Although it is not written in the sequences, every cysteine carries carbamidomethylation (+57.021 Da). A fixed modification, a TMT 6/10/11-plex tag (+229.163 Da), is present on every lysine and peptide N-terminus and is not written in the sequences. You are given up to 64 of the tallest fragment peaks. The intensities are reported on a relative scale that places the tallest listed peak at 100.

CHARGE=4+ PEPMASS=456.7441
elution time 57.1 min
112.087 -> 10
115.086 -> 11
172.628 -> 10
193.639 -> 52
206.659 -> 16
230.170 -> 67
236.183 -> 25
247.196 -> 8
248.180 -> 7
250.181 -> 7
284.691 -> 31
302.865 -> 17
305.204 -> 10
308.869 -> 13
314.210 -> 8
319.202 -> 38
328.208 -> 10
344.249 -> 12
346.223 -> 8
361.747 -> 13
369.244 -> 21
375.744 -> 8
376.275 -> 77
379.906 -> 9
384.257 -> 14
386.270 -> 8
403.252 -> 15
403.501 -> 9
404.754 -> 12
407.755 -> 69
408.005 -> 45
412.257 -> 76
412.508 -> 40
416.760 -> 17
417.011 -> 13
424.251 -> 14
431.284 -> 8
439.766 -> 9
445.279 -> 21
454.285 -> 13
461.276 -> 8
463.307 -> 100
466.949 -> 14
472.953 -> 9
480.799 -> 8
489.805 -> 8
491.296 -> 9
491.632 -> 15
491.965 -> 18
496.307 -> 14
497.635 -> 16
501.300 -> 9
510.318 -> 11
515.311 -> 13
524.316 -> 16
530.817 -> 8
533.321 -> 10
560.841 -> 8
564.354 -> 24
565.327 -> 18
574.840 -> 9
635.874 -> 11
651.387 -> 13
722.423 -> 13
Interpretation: RLS(ph)S(ph)LRASTSK
Match probability: 50%
Close rivals: RLS(ph)SLRAS(ph)TSK [45%]
These differ only in where the modification sits.
From protein: Small ribosomal subunit protein eS6 (RPS6, P62753) | Residues: 233-243 | Species: Homo sapiens | Neutral mass: 1822.947 Da
Matched peaks for the first candidate:
112.087 → Imm-R-NH3
193.639 → b1 2+
230.170 → tag ion
250.181 → b2 2+
284.691 → b3-H3PO4 2+
376.275 → y1
386.270 → b1
439.766 → y6 2+
463.307 → y2
496.307 → y7 2+
530.817 → y8-H3PO4 2+
564.354 → y3
651.387 → y4
722.423 → y5

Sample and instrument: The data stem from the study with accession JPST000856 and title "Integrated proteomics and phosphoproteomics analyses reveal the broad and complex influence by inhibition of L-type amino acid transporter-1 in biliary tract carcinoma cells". The biological material was derived from Homo sapiens. Conditions of this sample: strain: HuCCT1; material: biliary tract cancer cells; extract: IMAC phosphopeptide enrichment. Cleavage enzyme: trypsin. The instrument used was Q Exactive.